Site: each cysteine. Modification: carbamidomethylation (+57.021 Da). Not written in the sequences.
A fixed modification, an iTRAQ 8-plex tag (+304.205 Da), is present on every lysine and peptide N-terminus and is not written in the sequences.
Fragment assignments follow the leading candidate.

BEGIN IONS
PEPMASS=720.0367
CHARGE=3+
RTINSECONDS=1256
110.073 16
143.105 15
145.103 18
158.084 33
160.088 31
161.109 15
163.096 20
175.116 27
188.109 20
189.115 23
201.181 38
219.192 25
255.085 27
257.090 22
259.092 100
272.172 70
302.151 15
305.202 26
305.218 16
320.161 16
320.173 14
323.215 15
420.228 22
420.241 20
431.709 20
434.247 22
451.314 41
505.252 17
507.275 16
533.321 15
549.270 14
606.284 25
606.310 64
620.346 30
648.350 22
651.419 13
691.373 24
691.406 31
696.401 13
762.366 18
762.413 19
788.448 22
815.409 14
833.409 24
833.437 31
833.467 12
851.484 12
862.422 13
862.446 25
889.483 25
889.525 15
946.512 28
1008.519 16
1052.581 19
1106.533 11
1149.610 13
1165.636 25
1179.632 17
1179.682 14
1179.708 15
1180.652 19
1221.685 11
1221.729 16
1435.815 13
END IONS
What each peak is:
175.116 → y1
788.448 → y8
889.525 → y9
1052.581 → y10
1149.610 → y11
862.422 → b5
431.709 → b5(2+)
505.252 → b6(2+)
1106.533 → b7
Plausible peptides:
- RNDGDFPYTGGSILVSR (good)
Formula: C87[13C]7H148N27[15N]O30
Matched intensity: 11%
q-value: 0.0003
Protein: Histone-lysine N-methyltransferase (Ahy_A10g047058, A0A445B1D4)
Species: Arachis hypogaea
Observed mass: 2157.088 Da
Residues the ladder does not order: R1-D5, G10-S16

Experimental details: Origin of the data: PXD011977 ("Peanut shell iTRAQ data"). The analysed material came from Arachis hypogaea. Recorded for this sample: run type: fraction series; material: shell; extract: high-pH reversed-phase peptide fraction; itraq channels: mixed treatment conditions. The protease here was trypsin. Data were collected on TripleTOF 5600.